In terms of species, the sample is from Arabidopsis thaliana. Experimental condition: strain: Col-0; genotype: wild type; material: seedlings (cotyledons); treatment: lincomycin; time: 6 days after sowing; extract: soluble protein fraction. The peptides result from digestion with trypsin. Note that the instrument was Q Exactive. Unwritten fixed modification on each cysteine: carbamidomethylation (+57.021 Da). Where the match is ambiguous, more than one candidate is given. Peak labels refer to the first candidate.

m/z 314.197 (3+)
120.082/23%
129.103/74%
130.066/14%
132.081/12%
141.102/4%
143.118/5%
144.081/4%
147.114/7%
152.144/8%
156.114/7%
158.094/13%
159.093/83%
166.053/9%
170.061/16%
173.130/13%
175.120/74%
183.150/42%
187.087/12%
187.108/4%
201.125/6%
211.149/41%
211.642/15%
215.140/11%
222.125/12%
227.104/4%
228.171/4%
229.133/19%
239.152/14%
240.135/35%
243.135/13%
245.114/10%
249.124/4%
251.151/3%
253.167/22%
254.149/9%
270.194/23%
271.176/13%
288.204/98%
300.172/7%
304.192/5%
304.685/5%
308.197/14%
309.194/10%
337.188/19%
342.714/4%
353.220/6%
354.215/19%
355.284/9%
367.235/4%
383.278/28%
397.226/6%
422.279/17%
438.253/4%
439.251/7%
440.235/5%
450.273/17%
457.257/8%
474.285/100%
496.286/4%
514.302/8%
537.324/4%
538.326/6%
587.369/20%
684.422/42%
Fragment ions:
- 158.094: y1-NH3
- 159.093: W immonium
- 175.120: y1
- 229.133: y3-NH3²⁺
- 239.152: b2-H2O
- 240.135: b2-NH3
- 270.194: y2-H2O
- 271.176: y2-NH3
- 288.204: y2
- 300.172: internal IW
- 308.197: precursor-H2O³⁺
- 337.188: b3-NH3
- 342.714: y5²⁺
- 354.215: b3
- 397.226: internal PIW
- 450.273: b4-NH3
- 457.257: y3-NH3
- 474.285: y3
- 587.369: y4
- 684.422: y5
Best match: QKPIWLR (prob. 99%)
Elemental formula: C45H73N13O9; Bonds covered: 5 of 6; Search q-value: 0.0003; Order not shown by the fragments: Q1-K2